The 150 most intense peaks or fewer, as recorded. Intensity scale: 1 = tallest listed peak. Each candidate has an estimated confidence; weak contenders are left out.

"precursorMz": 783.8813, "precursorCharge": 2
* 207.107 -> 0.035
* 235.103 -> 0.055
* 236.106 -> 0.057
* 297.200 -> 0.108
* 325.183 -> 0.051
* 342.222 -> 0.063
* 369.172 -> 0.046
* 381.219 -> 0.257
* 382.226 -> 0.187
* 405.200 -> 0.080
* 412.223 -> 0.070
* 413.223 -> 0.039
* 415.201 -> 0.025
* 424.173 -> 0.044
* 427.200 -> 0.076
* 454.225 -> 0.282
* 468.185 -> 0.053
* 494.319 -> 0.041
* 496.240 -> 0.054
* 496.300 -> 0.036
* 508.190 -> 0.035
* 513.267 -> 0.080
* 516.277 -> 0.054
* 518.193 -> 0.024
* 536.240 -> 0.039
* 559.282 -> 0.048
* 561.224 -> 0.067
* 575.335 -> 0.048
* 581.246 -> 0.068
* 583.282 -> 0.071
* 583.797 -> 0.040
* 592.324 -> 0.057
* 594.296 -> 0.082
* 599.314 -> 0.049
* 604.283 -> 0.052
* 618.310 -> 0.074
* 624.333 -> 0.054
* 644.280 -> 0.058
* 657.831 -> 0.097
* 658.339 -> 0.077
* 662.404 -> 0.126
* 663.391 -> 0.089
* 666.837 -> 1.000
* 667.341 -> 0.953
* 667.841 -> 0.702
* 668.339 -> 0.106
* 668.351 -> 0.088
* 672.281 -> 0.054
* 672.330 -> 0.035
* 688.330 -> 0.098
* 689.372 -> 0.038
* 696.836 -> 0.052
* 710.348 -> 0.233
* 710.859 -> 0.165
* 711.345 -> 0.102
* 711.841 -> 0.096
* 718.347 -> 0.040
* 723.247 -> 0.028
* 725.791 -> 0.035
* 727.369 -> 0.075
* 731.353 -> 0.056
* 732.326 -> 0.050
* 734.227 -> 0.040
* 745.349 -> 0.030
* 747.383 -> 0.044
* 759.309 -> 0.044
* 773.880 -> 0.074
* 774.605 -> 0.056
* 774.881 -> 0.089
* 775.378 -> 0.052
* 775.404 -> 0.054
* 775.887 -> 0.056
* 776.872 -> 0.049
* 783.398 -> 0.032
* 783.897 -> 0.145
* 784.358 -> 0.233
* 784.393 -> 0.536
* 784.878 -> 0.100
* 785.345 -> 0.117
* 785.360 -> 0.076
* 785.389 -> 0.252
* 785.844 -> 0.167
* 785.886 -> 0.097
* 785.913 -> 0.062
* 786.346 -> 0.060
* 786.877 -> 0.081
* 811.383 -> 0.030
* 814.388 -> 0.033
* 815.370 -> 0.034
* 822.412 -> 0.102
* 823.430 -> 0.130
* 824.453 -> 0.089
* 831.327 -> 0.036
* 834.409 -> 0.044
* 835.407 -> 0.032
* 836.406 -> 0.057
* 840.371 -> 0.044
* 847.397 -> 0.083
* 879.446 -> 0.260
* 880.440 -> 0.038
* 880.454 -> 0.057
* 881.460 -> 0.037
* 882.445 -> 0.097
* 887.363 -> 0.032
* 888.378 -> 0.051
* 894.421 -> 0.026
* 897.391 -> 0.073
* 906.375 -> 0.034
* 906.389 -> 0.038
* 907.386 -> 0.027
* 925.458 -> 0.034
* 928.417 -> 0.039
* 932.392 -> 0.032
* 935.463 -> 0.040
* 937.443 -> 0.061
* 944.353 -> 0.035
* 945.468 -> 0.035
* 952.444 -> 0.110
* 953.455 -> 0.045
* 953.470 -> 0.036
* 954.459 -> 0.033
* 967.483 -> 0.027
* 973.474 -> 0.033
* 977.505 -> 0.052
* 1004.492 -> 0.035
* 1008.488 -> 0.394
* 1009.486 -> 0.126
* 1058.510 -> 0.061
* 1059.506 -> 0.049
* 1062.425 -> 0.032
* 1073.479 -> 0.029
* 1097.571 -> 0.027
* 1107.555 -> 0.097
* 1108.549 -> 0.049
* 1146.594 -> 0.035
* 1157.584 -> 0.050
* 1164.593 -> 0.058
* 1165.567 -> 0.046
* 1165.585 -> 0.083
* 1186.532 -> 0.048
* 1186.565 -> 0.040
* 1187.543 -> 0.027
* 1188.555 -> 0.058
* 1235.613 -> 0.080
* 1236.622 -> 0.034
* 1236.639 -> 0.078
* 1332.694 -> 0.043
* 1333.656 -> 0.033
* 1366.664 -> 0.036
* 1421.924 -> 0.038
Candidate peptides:
1. FSPAGVEGC[Carbamidomethyl]PALPHK - almost certain
PTMs: carbamidomethylation on C9
Chemical formula: C70H107N19O20S
Intensity explained: 43%
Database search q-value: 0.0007
Protein match: Alpha-aminoadipic semialdehyde synthase, mitochondrial (AASS, Q9UDR5)
Position in protein: 334-348
Organism: Homo sapiens
Observed mass: 1565.748 Da
Explained peaks: b2 (235.103), internal-PAGV (325.183), y3 (381.219), internal-PAGVE (454.225), y9-NH3^2+ (496.240), b6 (559.282), y12^2+ (618.310), y13-H2O^2+ (657.831), y6 (662.404), y13^2+ (666.837), y13^2+ iso1 (667.341), y13^2+ iso2 (667.841), y13^2+ iso3 (668.339), b7 (688.330), y14^2+ (710.348), b8 (745.349), parent-H2O^2+ (774.881), parent-H2O^2+ iso1 (775.378), y7 (822.412), y8 (879.446), y8 iso1 (880.454), y8 iso2 (881.460), b9-H2O (887.363), y9 (1008.488), y9 iso1 (1009.486), b11 (1073.479), y10 (1107.555), y10 iso1 (1108.549), y11-H2O (1146.594), y11 (1164.593), b12 (1186.565), y12 (1235.613), y12 iso1 (1236.622), y13 (1332.694)

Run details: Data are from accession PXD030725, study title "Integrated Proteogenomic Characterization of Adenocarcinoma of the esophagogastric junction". Sample organism: Homo sapiens. Sample conditions: material: esophagogastric junction tissue. Cleavage enzyme: trypsin. Analysis was carried out on autoflex.